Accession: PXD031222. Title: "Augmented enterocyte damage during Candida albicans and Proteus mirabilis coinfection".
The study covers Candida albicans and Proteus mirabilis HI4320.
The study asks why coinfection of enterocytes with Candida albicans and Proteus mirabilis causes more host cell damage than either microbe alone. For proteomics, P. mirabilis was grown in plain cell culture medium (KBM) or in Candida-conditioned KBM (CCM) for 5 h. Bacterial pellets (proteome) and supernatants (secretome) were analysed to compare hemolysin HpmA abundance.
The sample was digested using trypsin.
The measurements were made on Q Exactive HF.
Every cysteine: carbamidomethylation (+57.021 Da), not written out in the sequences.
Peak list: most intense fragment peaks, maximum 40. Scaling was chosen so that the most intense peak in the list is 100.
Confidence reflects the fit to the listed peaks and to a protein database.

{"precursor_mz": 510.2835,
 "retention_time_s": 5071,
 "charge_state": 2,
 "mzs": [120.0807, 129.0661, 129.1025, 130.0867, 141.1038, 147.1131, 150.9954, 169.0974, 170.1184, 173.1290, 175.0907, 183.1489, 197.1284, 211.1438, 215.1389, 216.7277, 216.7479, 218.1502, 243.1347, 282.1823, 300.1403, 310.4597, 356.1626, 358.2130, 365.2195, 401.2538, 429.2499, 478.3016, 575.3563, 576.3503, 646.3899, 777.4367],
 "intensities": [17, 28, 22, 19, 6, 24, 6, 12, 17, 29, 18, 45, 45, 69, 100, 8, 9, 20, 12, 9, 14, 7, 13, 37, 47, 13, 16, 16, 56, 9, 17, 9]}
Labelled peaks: y1 +K at 147.11; y2 +A at 218.15; y3 +F at 365.22; y4 +L at 478.30; y5 +P at 575.36; y6 +A at 646.39; y7 +M at 777.44; b2 +EI at 243.13; y1-18 at 129.10; y1-17 at 130.09; b3-18 at 356.16; a2 at 215.14; internal AP-28 at 141.10; internal AP at 169.10; internal PL-28 at 183.15; internal PL at 211.14; internal APL at 282.18; internal MAP at 300.14; internal PLF at 358.21; internal APLF at 429.25; F immonium at 120.08
First choice: EIMAPLFAK (near certain)
Theoretical neutral mass: 1018.5521 Da
Precursor mass error: +0.3 ppm
Cleavages seen: 7 of 8
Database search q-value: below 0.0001
Neutral mass: 1018.552 Da
Order not shown by the fragments: E1-I2